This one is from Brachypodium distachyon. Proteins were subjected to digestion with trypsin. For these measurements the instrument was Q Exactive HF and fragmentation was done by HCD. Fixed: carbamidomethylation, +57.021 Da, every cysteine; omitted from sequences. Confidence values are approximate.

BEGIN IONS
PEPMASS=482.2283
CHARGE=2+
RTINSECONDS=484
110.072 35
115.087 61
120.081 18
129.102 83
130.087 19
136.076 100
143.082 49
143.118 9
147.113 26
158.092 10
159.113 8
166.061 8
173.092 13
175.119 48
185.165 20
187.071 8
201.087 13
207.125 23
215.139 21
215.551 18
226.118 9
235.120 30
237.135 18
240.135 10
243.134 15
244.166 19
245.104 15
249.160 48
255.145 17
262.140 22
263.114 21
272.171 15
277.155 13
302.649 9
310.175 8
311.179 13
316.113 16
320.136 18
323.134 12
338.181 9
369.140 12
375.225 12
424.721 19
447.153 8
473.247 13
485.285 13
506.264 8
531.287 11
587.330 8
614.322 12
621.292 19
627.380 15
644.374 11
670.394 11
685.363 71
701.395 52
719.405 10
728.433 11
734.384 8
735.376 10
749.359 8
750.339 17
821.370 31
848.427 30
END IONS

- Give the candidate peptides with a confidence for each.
  AAAEDMIDK
Chance of being right: 99%
Competing matches: nothing close

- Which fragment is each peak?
  115.087 is a2, 129.102 is y1-H2O, 130.087 is y1-NH3, 143.082 is b2, 147.113 is y1, 262.140 is y2, 375.225 is y3, 506.264 is y4, 621.292 is y5, 750.339 is y6, 821.370 is y7

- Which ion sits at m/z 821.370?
  m/z 821.370 is labelled y7, which refers to the last 7 residues (AEDMIDK), charge 1+.